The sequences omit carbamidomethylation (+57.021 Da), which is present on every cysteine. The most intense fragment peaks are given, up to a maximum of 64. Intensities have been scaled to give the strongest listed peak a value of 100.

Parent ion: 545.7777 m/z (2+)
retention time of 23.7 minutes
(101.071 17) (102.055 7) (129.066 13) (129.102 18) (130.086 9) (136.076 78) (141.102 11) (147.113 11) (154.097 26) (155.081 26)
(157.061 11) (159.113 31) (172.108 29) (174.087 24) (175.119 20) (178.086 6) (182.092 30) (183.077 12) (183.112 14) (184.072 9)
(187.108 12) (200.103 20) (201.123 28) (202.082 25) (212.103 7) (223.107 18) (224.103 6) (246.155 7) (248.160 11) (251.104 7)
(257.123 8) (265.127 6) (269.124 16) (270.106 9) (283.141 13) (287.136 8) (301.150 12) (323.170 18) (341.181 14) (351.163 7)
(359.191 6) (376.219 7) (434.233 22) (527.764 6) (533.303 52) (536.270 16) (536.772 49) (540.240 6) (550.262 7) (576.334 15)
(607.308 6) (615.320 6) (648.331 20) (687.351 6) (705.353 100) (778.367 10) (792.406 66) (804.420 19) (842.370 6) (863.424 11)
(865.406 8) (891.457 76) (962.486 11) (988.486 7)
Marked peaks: y_1 +R 175.119, y_2 +A 246.155, y_4 +ST 434.233, y_5 +V 533.303, y_6 +D 648.331, y_7 +G 705.353, y_8 +V 804.420, y_9 +S 891.457, y_10 +A 962.486, b_2 +QA 200.103, b_3 +S 287.136, b_2-H2O 182.092, b_2-NH3 183.077, b_3-H2O 269.124, b_3-NH3 270.106, b_6-H2O 540.240, a_1 101.071, a_2 172.108, prec-H2O++ 536.772, internal SV-CO 159.113, internal SV 187.108, internal VSTA 359.191
Candidate: QASVGDVSTAR - 0.99
Formula: C43H75N15O18
Calculated monoisotopic mass: 1089.5415 Da
Error: -0.6 ppm
Matched intensity: 48%
Source protein: ACB domain-containing protein (D9Q98_006846, A0A9D4YU83)
Location: 35-45
Taxon: Chlorella vulgaris
Measured neutral mass: 1089.541 Da

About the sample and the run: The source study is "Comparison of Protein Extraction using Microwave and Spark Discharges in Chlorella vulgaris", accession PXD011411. Species of origin: Chlorella vulgaris. Sample details: material: whole cells; treatment: spark discharge; extract: pellet; time: directly processed. Protein digestion was performed with trypsin. The instrument in this experiment was Q Exactive; ions were fragmented by HCD.